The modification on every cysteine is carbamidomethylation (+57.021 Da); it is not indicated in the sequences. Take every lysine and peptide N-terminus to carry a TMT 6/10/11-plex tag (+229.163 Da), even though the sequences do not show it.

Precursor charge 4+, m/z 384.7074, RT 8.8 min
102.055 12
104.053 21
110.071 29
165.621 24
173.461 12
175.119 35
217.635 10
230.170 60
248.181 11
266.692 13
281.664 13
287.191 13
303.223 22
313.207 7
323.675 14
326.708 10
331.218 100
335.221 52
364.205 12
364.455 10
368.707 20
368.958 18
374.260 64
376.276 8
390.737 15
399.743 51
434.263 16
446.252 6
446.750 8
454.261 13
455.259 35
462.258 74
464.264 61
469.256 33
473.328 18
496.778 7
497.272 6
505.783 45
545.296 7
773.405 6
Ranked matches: {"TMM[+15.9949]EEHKR": "98%"}
Elemental formula: C58[13C]8H112N16[15N]2O19S2 | Calculated mass: 1534.8002 Da | Error: +0.2 ppm | Share of listed intensity explained: 66% | Backbone bonds with an ion: 7 of 7 | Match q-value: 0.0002 | Protein match: Meiosis-specific nuclear structural protein 1 (MNS1, Q8NEH6) | Organism: Homo sapiens | Measured neutral mass: 1534.800 Da | Order taken from the database: none
Assignments: imm. E (102.055), imm. M (104.053), imm. H (110.071), y1 (175.119), intact tag (230.170), y2^2+ (266.692), a1 (303.223), y3-NH3^2+ (326.708), b1 (331.218), y3^2+ (335.221), precursor-CH4SO^4+ (368.707), precursor-CH4SO^4+ iso1 (368.958), y4-H2O^2+ (390.737), y4^2+ (399.743), a2 (434.263), y5-H2O^2+ (455.259), b2 (462.258), y5^2+ (464.264), b3-CH4SO (545.296)

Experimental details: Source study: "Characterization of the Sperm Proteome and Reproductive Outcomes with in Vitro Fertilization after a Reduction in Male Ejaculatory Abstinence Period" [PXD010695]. The sample is from Homo sapiens. Peptides were produced with trypsin as the protease. The instrument was Orbitrap Fusion, and the fragmentation method was HCD.